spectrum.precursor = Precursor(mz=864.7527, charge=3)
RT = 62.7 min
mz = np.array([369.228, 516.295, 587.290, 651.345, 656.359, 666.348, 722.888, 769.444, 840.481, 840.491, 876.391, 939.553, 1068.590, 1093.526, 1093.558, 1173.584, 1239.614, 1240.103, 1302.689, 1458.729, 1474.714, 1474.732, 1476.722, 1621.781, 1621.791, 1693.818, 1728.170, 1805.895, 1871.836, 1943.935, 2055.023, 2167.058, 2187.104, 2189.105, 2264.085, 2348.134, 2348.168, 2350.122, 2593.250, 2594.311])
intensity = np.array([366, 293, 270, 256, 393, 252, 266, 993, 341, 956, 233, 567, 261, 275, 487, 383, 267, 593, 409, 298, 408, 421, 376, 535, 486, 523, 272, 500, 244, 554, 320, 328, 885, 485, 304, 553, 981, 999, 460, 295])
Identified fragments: y5 (656.359), y10 (1173.584), y10²⁺ (587.290), y13 (1474.714), y14 (1621.781), y16 (1805.895), y21 (2350.122)
Assignment: ELSDNDILAFGPFPADSFFQPHK
Estimated probability: 90%
Theoretical neutral mass: 2591.2333 Da; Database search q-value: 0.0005; Species: Chryseobacterium nematophagum; Precursor neutral mass: 2591.236 Da

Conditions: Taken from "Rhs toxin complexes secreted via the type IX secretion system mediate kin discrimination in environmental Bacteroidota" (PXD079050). Species: Chryseobacterium nematophagum. Recorded for this sample: material: culture supernatant (secreted proteins); time: overnight culture; extract: TCA precipitation. Proteins were cut into peptides with trypsin. Spectrometer: timsTOF HT.